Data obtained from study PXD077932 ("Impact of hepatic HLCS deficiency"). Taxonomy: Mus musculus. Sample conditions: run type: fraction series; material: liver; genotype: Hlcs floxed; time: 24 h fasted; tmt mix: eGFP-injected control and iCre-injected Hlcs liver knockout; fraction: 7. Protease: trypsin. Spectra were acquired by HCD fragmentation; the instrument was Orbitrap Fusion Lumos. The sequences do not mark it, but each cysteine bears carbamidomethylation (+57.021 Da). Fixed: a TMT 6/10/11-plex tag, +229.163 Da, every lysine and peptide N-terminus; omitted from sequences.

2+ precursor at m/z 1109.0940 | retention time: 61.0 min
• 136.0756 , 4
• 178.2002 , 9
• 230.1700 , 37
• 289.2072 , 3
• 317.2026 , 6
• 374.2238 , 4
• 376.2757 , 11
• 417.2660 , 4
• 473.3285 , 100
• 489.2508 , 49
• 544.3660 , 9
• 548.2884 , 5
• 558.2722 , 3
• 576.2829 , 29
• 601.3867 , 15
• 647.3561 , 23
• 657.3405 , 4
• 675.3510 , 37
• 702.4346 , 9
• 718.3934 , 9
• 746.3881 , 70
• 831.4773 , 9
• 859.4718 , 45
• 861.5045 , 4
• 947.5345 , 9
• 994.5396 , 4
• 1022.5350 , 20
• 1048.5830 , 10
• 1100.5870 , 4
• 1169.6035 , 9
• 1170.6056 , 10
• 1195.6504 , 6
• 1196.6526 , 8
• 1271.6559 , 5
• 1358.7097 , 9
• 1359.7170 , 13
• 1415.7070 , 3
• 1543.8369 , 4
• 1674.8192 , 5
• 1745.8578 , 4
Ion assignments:
m/z 376.2757: y(1) +K
m/z 473.3285: y(2) +P
m/z 544.3660: y(3) +A
m/z 601.3867: y(4) +G
m/z 702.4346: y(5) +T
m/z 947.5345: y(8) +SGT
m/z 1048.5830: y(9) +T
m/z 1195.6504: y(10) +F
m/z 1358.7097: y(11) +Y
m/z 317.2026: b(1) +S
m/z 374.2238: b(2) +G
m/z 489.2508: b(3) +D
m/z 576.2829: b(4) +S
m/z 675.3510: b(5) +V
m/z 746.3881: b(6) +A
m/z 859.4718: b(7) +I
m/z 1022.5350: b(8) +Y
m/z 1169.6035: b(9) +F
m/z 558.2722: b(4)-H2O
m/z 657.3405: b(5)-H2O
m/z 289.2072: a(1)
m/z 548.2884: a(4)
m/z 647.3561: a(5)
m/z 718.3934: a(6)
m/z 831.4773: a(7)
m/z 994.5396: a(8)
m/z 1100.5870: parent-NH3^2+
m/z 136.0756: Y immonium
m/z 230.1700: intact tag
m/z 1170.6056: b(9) 13C
m/z 1196.6526: y(10) 13C
m/z 1359.7170: y(11) 13C
Best match: SGDSVAIYFTSGTTGAPK (confidence 0.99)
Modifications: only the fixed ones | Elemental formula: C93[13C]8H159N21[15N]2O32 | Intensity explained: 94% | Cleavages seen: 15 of 17 | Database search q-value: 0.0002